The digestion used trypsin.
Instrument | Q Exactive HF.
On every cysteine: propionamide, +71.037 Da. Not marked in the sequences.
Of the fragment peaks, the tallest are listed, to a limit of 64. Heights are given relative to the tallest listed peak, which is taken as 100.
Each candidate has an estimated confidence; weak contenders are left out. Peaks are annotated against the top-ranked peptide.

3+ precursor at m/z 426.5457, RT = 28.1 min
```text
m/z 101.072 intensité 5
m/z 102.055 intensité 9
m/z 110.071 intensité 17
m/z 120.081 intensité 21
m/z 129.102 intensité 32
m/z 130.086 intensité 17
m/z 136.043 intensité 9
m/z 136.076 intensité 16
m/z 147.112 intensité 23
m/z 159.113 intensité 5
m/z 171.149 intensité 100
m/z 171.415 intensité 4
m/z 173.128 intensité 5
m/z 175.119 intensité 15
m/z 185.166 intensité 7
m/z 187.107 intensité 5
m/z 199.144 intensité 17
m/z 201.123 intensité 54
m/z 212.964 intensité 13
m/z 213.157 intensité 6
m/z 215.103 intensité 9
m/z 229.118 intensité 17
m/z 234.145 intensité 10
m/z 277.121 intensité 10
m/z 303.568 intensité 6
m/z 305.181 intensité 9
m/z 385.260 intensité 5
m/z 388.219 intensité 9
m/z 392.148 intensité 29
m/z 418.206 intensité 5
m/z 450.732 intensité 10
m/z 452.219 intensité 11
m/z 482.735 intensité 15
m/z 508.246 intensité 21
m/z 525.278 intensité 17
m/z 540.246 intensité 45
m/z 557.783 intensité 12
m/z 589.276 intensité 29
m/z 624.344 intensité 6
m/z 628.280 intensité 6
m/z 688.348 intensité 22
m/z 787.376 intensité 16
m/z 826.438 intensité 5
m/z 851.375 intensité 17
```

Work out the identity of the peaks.
- y1 +K, 147.112
- y2 +S, 234.145
- y3 +A, 305.181
- y4 +M(ox), 452.219
- y5 +H, 589.276
- y6 +V, 688.348
- y7 +M(diox), 851.375
- y8++ +L, 482.735
- y9++ +D, 540.246
- b2 +VV, 199.144
- y1-H2O, 129.102
- y1-NH3, 130.086
- y4-CH4SO, 388.219
- y5-CH4SO, 525.278
- y6-CH4SO, 624.344
- y7-CH4SO, 787.376
- y8-CH4SO++, 450.732
- y9-CH4SO++, 508.246
- a2, 171.149
- internal VD-CO, 187.107
- internal DL-CO, 201.123
- internal VD, 215.103
- internal DL, 229.118
- internal LM(diox), 277.121
- internal DLM(diox), 392.148
- imm(H), 110.071

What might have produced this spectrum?
VVDLM(diox)VHM(ox)ASK (confidence 90%)

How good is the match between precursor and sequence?
From the calculated m/z, 426.5458, an error of -0.2 ppm follows.

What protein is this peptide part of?
Glyceraldehyde-3-phosphate dehydrogenase (GAPDH, P10096), residues 322 to 332.